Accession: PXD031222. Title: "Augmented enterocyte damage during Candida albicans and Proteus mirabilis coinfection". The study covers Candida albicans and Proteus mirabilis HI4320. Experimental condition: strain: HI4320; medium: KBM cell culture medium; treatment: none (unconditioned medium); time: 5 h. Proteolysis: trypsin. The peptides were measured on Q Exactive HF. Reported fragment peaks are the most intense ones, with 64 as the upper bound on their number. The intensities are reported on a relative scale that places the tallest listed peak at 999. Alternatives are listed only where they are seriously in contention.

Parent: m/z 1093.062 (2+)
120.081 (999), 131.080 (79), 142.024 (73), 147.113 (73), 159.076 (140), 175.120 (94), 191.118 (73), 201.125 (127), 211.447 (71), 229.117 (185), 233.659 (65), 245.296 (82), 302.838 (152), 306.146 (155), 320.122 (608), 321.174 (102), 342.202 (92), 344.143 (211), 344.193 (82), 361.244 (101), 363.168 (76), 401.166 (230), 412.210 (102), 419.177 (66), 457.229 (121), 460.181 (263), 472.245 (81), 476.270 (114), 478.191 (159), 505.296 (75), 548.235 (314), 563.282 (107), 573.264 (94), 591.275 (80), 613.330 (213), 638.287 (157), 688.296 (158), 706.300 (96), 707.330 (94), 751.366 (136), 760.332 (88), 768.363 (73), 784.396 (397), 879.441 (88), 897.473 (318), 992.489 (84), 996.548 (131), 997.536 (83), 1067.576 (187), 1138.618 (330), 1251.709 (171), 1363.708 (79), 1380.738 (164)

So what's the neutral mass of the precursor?
2184.109 Da, i.e. (m/z − 1.00728) × 2.

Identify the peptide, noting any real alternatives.
SAFGDLDVEIAAVIGNHDTLK
Conf.: 99%

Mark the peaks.
120.081,immonium F
131.080,a2
147.113,y1
159.076,b2
201.125,int(DL-CO)
229.117,int(DL)
306.146,b3
320.122,int(FGD)
342.202,int(VEI)
344.143,int(DLD)
361.244,y3
363.168,b4
401.166,int(GDLD)
457.229,int(LDVE)
460.181,b5-H2O
476.270,y4
478.191,b5
563.282,a6
573.264,b6-H2O
591.275,b6
613.330,y5
688.296,b7-H2O
706.300,b7
784.396,y7
897.473,y8
996.548,y9
1067.576,y10
1138.618,y11
1251.709,y12
1363.708,y13-NH3
1380.738,y13

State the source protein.
Formyltetrahydrofolate deformylase (purU, B4EXS6, Proteus mirabilis), residues 107 to 127.